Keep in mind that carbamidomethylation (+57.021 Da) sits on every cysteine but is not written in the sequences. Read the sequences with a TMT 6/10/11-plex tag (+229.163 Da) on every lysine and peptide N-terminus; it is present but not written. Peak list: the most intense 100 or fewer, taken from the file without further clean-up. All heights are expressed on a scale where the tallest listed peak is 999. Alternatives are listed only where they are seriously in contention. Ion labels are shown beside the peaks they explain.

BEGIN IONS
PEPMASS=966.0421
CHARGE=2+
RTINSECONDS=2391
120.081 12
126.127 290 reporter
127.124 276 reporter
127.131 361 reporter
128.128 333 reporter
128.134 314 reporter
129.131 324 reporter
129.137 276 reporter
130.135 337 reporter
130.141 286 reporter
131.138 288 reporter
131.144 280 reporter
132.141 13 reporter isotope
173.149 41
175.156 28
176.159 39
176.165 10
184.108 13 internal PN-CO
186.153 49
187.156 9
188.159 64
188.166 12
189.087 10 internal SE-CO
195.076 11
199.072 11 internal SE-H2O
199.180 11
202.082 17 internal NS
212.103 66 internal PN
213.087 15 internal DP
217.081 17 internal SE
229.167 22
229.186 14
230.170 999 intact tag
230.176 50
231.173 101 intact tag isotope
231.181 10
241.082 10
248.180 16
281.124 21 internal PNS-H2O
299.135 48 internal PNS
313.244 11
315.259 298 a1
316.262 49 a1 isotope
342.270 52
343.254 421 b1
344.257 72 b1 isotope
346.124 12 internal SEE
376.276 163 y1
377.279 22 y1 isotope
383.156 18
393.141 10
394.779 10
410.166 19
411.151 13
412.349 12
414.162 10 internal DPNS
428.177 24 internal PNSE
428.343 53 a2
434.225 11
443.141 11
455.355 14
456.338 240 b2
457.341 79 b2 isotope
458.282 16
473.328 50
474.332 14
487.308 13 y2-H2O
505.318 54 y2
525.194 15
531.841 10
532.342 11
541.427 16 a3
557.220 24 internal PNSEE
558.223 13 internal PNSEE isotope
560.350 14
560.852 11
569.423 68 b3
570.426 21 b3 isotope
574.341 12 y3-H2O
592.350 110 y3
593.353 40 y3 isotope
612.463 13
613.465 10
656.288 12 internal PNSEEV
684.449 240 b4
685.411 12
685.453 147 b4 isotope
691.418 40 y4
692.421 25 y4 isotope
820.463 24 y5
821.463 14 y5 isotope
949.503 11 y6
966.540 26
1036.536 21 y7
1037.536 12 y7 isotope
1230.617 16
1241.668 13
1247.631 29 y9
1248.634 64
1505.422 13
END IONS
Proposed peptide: ILLDPNSEEVSEK (99%)
Molecular formula: C79[13C]8H145N17[15N]2O29
Backbone bonds with an ion: 11 of 12
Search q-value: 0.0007

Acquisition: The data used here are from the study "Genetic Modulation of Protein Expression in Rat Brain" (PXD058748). The sample is from Rattus norvegicus. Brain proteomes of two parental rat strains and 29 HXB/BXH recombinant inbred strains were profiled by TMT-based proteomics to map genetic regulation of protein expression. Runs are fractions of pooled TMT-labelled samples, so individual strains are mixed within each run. Digestion was done with trypsin. Which instrument and fragmentation? Orbitrap Fusion and HCD.